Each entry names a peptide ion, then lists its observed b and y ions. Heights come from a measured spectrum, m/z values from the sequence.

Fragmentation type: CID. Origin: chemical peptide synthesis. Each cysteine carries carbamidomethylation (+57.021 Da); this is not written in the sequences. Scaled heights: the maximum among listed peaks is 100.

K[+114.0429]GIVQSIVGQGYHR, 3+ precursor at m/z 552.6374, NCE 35
175.12 [10] y1
256.66 [4] b4++
266.63 [4] y4++
300.17 [9] b2
312.18 [10] y2
330.66 [7] y5++
359.17 [39] y6++
364.21 [16] b6++
408.71 [42] y7++
413.25 [21] b3
420.75 [6] b7++
465.25 [11] y8++
470.28 [17] b8++
475.24 [20] y3
498.80 [3] b9++
508.77 [36] y9++
512.32 [25] b4
532.26 [56] y4
562.82 [6] b10++
572.80 [8] y10++
591.34 [8] b11++
622.33 [37] y11++
640.38 [17] b5
660.32 [28] y5
672.87 [8] b12++
678.87 [38] y12++
707.38 [55] y13++
717.34 [100] y6
727.41 [38] b6
741.40 [18] b13++
816.41 [64] y7
840.49 [32] b7
929.50 [2] y8
939.56 [9] b8
996.58 [3] b9
1016.53 [3] y9
1181.66 [1] b11

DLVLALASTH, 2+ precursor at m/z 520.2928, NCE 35
156.08 [4] y1
229.12 [36] b2
257.12 [9] y2
300.16 [2] y6++
328.19 [55] b3
344.16 [63] y3
406.24 [13] y8++
415.19 [59] y4
441.27 [36] b4
512.31 [40] b5
528.28 [45] y5
599.31 [68] y6
625.39 [51] b6
696.43 [81] b7
712.40 [100] y7
783.46 [15] b8
811.47 [36] y8
884.51 [1] b9

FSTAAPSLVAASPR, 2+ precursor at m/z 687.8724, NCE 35
272.17 [3] y2
359.20 [10] y3
407.19 [2] b4
430.24 [4] y4
449.26 [3] y9++
478.23 [18] b5
484.78 [2] y10++
501.28 [10] y5
570.82 [5] y12++
600.35 [5] y6
775.40 [2] b8
800.46 [1] y8
874.47 [4] b9
897.52 [100] y9
945.50 [3] b10
968.55 [16] y10
1016.54 [8] b11
1039.59 [4] y11
1103.57 [3] b12
1140.64 [2] y12

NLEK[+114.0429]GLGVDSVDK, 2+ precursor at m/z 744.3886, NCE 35
228.13 [8] b2
262.14 [9] y2
357.18 [16] b3
361.21 [3] y3
413.72 [10] b7++
416.72 [1] y8++
448.24 [24] y4
563.27 [37] y5
564.29 [14] b10++
566.30 [16] y10++
599.31 [23] b4
613.82 [4] b11++
630.83 [32] y11++
656.34 [6] b5
662.34 [12] y6
671.34 [4] b12++
687.37 [71] y12++
719.36 [76] y7
769.42 [24] b6
826.44 [4] b7
832.44 [14] y8
889.46 [100] y9
925.51 [20] b8
1040.54 [14] b9
1127.57 [2] b10
1131.60 [35] y10
1226.64 [8] b11
1260.64 [17] y11
1341.66 [8] b12

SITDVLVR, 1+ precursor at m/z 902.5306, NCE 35
274.19 [1] y2
387.27 [3] y3
417.20 [4] b4
486.34 [100] y4
516.27 [8] b5
601.37 [7] y5
629.35 [5] b6
702.41 [2] y6
728.42 [3] b7

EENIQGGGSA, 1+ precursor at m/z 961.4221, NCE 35
373.14 [5] b3
476.21 [63] y6
486.22 [13] b4
589.29 [14] y7
614.28 [43] b5
671.30 [17] b6
703.34 [27] y8
728.32 [20] b7
785.34 [36] b8
832.38 [4] y9
872.37 [100] b9

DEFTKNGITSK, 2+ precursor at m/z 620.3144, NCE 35
234.14 [9] y2
245.08 [21] b2
310.17 [1] y6++
335.19 [20] y3
368.17 [1] b6++
374.22 [5] y7++
392.15 [9] b3
396.68 [1] b7++
424.75 [9] y8++
448.28 [5] y4
493.19 [13] b4
498.28 [100] y9++
503.75 [3] b9++
505.30 [31] y5
547.26 [3] b10++
562.80 [78] y10++
735.33 [7] b6
747.44 [28] y7
792.35 [4] b7
848.48 [40] y8
905.44 [6] b8
995.55 [16] y9
1006.48 [4] b9
1093.52 [5] b10

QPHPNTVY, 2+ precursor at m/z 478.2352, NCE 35
182.08 [97] y1
226.12 [1] b2
281.15 [5] y2
338.16 [6] b6++
363.18 [3] b3
365.68 [6] y6++
382.20 [2] y3
387.70 [39] b7++
460.23 [22] b4
574.27 [2] b5
593.29 [3] y5
675.32 [14] b6
730.35 [2] y6
774.39 [100] b7

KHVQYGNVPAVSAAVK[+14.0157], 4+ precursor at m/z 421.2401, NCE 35
161.13 [1] y1
201.64 [2] y4++
245.16 [20] y5++
247.15 [1] b4++
260.20 [4] y2
294.69 [16] y6++
331.23 [21] y3
341.85 [18] b9+++
357.19 [1] b6++
365.23 [14] b3
378.73 [18] y8++
398.55 [35] b11+++
402.27 [16] y4
414.21 [12] b7++
427.56 [4] b12+++
451.24 [4] b13+++
463.75 [50] b8++
474.92 [4] b14+++
489.30 [62] y5
493.29 [3] b4
507.94 [2] b15+++
512.27 [5] b9++
513.80 [2] y11++
518.62 [1] y15+++
547.79 [100] b10++
588.37 [12] y6
597.32 [41] b11++
640.84 [3] b12++
659.41 [3] y7
676.36 [2] b13++
756.46 [1] y8

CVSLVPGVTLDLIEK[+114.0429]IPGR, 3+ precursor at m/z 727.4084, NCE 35
232.14 [10] y2
260.11 [9] b2
329.19 [42] y3
342.71 [1] y5++
347.14 [6] b3
407.23 [1] y6++
442.28 [22] y4
460.22 [5] b4
463.77 [1] y7++
520.32 [1] y8++
559.29 [22] b5
577.83 [2] y9++
634.37 [2] y10++
656.34 [3] b6
684.42 [12] y5
713.37 [6] b7
734.43 [1] y12++
762.94 [2] y13++
811.47 [71] y14++
812.43 [100] b8
813.46 [18] y6
861.00 [15] y15++
869.97 [4] b15++
913.48 [4] b9
917.54 [13] y16++
926.54 [9] y7
961.06 [43] y17++
975.04 [3] b17++
1003.55 [1] b18++
1010.59 [2] y18++
1026.57 [2] b10
1039.63 [2] y8
1141.59 [2] b11
1154.65 [2] y9
1254.68 [2] b12
1267.74 [1] y10
1367.76 [1] b13
1368.78 [2] y11